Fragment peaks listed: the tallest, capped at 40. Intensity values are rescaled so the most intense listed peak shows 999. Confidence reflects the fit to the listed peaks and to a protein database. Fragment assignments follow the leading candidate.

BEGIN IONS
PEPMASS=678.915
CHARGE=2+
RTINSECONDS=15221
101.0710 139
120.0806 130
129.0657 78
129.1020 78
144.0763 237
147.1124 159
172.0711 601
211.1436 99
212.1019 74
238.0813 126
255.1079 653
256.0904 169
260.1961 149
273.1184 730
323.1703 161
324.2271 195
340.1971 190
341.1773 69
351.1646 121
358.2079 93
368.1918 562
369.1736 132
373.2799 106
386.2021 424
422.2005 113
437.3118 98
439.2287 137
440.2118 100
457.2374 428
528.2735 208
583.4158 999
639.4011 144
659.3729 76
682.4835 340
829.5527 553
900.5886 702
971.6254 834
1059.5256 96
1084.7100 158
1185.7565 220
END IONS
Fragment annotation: 101.07 = Imm-Q | 120.08 = Imm-F | 129.10 = y1-H2O | 144.08 = a1 | 147.11 = y1 | 172.07 = b1 | 211.14 = PL internal | 255.11 = b2-H2O | 256.09 = b2-NH3 | 260.20 = y2 | 273.12 = b2 | 324.23 = PLL internal | 358.21 = a3 | 368.19 = b3-H2O | 369.17 = b3-NH3 | 373.28 = y3 | 386.20 = b3 | 437.31 = PLLL internal | 439.23 = b4-H2O | 440.21 = b4-NH3 | 457.24 = b4 | 528.27 = b5 | 583.42 = y5 | 682.48 = y6 | 829.55 = y7 | 900.59 = y8 | 971.63 = y9 | 1084.71 = y10 | 1185.76 = y11
Putative peptide: [Carbamyl]-QTLAAFVPLLLK
Probability correct: 99%
Not ruled out: none found
Mods: carbamylation on the N-terminus
Calculated mass: 1355.8177 Da
Matched intensity: 88%
Source protein: Condensin complex subunit 1 (NCAPD2, Q15021)
Protein's organism: Homo sapiens
Observed mass: 1355.815 Da
Stretches of unproven order: P8-L9

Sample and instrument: Sample: Homo sapiens. Protein cleavage by trypsin. Fragmented by HCD.